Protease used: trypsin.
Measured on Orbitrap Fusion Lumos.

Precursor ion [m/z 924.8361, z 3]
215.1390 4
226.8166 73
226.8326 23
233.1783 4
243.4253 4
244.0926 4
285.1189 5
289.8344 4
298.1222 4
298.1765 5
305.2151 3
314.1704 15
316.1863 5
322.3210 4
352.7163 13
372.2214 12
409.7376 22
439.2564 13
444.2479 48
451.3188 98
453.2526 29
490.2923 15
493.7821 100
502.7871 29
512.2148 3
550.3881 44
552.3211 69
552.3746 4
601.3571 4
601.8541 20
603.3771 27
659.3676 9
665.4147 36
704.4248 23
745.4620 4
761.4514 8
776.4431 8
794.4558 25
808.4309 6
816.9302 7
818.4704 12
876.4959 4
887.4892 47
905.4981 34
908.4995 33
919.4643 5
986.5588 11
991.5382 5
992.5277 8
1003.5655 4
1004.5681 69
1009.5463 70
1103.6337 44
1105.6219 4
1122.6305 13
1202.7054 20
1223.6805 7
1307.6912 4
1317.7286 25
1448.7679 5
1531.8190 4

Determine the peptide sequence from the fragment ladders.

Precursor m/z = 924.8361, charge = 3+, neutral mass = 2771.486 Da.

We read the y series from the C-terminus, starting from water plus a proton (19.018):
y1 451.3188: +432.3010 = K(+304.21)
y2 550.3881: +99.0693 = V
y3 665.4147: +115.0266 = D
y4 794.4558: +129.0411 = E
y5 908.4995: +114.0437 = N
y6 1009.5463: +101.0468 = T
y7 1122.6305: +113.0842 = L/I
y8 1223.6805: +101.0500 = T
End of the y ladder to MH+: 1548.81 = an unread stretch

The b ladder begins at 1.007 (a proton) and is read from the N-terminus:
b2 490.2923: +489.2850 = a gap consistent with A + N, or G + Q, after taking off the terminal +304.21
b3 603.3771: +113.0848 = L/I
b4 704.4248: +101.0477 = T
b5 761.4514: +57.0266 = G
b6 818.4704: +57.0190 = G
b7 905.4981: +87.0277 = S
b8 1004.5681: +99.0700 = V
b9 1103.6337: +99.0656 = V
b10 1202.7054: +99.0717 = V
b11 1317.7286: +115.0232 = D
b12 1448.7679: +131.0393 = M

Across the two ladders, b 1448.7679 to the complement of y 1223.6805: 101.05 = T

Sequence with mass gaps: <gap 489.2850>LTGGSVVVDMTTLTNEDVK(+304.21). Mass does not tell L from I, so L stands for either.

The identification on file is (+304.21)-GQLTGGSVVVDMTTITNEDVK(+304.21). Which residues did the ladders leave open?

489.2850 Da is (+304.21)-GQ, whose residues add up to 489.287.
Whole peptide: calculated 2771.487 Da, measured 2771.486.

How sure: firm, 99%
Ions assigned:
mz,ion
451.3188,y1
1009.5463,y6
1004.5681,b8
887.4892,b7-H2O
550.3881,y2
1103.6337,b9
665.4147,y3
905.4981,b7
908.4995,y5
603.3771,b3
794.4558,y4
1317.7286,b11
704.4248,b4
1202.7054,b10
314.1704,int(VVD)
490.2923,b2
1122.6305,y7
818.4704,b6
986.5588,b8-H2O
761.4514,b5
776.4431,y4-H2O
992.5277,y6-NH3
1223.6805,y8
316.1863,int(TTI)
991.5382,y6-H2O
1448.7679,b12
298.1765,int(TTI-H2O)
215.1390,int(LT)
1307.6912,y9-NH3
1531.8190,b13-H2O
244.0926,int(NE)
305.2151,intact tag